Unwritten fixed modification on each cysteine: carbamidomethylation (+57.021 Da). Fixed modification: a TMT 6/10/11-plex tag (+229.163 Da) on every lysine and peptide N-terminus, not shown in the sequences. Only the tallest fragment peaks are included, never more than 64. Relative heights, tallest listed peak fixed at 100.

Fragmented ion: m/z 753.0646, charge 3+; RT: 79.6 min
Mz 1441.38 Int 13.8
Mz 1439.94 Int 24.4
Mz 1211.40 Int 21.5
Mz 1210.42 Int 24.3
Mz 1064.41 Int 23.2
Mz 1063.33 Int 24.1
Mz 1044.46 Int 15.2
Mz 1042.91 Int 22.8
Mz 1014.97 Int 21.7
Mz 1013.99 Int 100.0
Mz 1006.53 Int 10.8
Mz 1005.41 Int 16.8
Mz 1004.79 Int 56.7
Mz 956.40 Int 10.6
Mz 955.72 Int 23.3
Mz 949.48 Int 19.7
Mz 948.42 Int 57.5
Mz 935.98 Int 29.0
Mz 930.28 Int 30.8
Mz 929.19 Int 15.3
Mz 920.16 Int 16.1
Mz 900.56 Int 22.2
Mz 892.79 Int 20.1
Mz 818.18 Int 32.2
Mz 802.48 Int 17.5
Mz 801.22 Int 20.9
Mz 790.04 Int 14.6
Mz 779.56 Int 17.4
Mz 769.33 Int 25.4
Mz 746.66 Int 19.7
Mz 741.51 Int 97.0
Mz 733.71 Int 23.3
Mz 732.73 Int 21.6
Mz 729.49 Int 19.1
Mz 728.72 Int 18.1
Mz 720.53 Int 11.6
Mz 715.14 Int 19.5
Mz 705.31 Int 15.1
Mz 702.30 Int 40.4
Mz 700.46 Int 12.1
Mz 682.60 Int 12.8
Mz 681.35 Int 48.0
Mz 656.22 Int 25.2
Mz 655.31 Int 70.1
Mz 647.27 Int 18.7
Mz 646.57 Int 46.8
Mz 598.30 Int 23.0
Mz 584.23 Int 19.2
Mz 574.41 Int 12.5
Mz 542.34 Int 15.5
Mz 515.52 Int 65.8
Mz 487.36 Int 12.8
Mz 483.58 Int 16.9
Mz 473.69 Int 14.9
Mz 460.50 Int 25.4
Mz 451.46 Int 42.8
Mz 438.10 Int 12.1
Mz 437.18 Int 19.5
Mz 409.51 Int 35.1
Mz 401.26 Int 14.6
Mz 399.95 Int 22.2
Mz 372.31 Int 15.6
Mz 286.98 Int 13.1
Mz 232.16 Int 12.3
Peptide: GLPPSHTQFDFVELLDGR (confidence 99%)
Formula: C100[13C]4H158N25[15N]O30
Precursor error: -1.0 ppm
Intensity explained: 38%
Bond coverage: 10 of 17
Protein: Teneurin-4 (TENM4, Q6N022)
Protein's organism: Homo sapiens
Neutral mass: 2256.172 Da
Residues the ladder does not order: L2-S5, T7-Q8, E13-L15, G17-R18
Peak assignments: 1013.99 b16++ | 655.31 b10++ | 948.42 y8+ | 681.35 b5+ | 702.30 y6+ | 409.51 b6++ | 818.18 b6+ | 769.33 b12-H2O++ | 1210.42 y10+ | 1063.33 y9+ | 598.30 b9++ | 1211.40 y10+ 13C | 801.22 y7+ | 949.48 y8+ 13C | 728.72 b11++ | 372.31 a2+ | 401.26 y7++ | 286.98 b1+ | 232.16 y2+ | 956.40 b15++

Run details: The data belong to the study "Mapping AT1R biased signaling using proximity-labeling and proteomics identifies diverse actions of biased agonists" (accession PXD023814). The sample was taken from Homo sapiens. The sample: material: cells (streptavidin-enriched proximity-labeled proteins); genotype: doxycycline-inducible AT1R-APEX overexpression; extract: biotin-streptavidin enrichment; method: TMT multiplexed labeling, Orbitrap. The sample was digested using trypsin. How were the ions fragmented? By CID. MS2 resolution: low (0.5 m/z tolerance).